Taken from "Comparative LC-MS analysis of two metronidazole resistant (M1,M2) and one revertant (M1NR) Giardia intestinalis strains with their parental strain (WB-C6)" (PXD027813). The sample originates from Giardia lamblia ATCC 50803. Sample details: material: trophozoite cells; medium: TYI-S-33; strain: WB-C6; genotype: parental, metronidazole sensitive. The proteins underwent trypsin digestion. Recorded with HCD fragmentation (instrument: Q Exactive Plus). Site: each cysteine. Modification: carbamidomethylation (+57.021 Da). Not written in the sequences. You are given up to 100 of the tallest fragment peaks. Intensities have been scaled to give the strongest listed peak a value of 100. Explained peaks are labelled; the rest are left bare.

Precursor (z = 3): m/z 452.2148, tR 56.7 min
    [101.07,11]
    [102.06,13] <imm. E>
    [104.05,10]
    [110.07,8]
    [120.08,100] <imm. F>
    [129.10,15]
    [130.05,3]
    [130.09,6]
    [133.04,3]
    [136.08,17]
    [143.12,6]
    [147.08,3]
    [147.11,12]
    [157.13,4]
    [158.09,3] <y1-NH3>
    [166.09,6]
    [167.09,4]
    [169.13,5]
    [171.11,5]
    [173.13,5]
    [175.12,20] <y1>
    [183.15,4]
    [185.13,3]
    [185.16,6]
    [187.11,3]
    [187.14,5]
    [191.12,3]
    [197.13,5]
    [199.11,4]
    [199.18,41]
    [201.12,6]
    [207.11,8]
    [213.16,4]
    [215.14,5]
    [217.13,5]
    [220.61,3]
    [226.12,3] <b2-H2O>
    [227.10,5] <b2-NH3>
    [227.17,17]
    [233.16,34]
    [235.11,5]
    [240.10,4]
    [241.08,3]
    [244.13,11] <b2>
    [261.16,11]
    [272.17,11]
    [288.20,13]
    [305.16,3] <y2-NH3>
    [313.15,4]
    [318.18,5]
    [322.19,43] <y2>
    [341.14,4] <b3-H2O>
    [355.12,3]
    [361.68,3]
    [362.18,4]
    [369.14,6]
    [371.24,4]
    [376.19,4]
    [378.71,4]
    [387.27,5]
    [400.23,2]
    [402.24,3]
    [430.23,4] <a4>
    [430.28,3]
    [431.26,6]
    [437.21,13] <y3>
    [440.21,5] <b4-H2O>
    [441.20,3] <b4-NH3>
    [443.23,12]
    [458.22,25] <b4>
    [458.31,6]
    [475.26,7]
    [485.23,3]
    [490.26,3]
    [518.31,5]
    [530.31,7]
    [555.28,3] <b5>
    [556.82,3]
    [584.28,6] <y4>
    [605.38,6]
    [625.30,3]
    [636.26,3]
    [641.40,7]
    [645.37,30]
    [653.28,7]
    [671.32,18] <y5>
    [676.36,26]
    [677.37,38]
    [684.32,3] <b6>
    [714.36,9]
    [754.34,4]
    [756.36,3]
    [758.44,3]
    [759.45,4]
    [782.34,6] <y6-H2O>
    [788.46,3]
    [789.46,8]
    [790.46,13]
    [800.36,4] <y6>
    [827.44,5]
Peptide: KDDVPESFDFR
Estimated confidence: almost certain
Modified residues: none
Mass error: +1.8 ppm
Matched intensity: 33%
Bond coverage: 8 of 10
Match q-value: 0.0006
Peptide ends: one end was not made by the enzyme
Residues the ladder does not order: K1-D2, D3-V4